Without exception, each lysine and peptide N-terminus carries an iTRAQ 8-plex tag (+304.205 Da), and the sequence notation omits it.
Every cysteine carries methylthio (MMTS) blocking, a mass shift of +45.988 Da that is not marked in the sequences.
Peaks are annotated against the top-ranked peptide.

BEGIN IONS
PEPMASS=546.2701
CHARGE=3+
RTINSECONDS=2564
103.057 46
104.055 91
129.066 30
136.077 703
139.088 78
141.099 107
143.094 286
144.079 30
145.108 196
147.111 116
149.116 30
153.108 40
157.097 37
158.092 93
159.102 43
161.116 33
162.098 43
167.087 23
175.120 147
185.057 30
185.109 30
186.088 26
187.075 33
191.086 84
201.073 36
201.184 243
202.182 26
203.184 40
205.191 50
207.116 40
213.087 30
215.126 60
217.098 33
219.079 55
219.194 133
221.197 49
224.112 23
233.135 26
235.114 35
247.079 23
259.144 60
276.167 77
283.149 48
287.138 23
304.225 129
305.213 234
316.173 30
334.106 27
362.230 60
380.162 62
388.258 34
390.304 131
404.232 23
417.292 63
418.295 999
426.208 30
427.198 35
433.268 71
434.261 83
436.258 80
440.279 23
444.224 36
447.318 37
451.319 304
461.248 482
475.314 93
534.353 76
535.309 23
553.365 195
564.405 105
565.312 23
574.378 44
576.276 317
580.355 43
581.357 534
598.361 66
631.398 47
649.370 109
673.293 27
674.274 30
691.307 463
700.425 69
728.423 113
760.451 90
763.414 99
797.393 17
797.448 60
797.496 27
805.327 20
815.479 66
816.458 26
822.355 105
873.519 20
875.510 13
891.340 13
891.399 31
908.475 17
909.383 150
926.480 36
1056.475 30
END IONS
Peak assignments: y1 +R (175.120), y2 +T (276.167), y3 +Q (404.232), y4 +G (461.248), y5 +D (576.276), y6 +D (691.307), y7 +M (822.355), y8 +S (909.383), b1 +L (418.295), b2 +Y (581.357), b3 +F (728.423), y1-NH3 (158.092), y2-NH3 (259.144), y4-NH3 (444.224), y6-H2O (673.293), y6-NH3 (674.274), y7-NH3 (805.327), b4-H2O (797.448), a1 (390.304), a2 (553.365), a3 (700.425), int(GQ) (186.088), int(SM-CO) (191.086), int(SM) (219.079), int(GQT) (287.138), int(SMD) (334.106), imm M (104.055), imm Y (136.077), intact tag (305.213)
Leading candidate: LYFSMDDGQTR
Estimated probability: 99%
Mods: only the fixed ones; Precursor mass error: +0.9 ppm; Matched intensity: 56%; Bond coverage: 10 of 10; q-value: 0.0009; Organism: Homo sapiens; Observed mass: 1635.788 Da

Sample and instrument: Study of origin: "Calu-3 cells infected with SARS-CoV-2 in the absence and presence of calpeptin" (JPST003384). The sample analysed here came from Homo sapiens. Sample details: strain: Calu-3; material: cells. Peptides were generated by digestion with trypsin. Measurements were performed with TripleTOF 5600 as the instrument.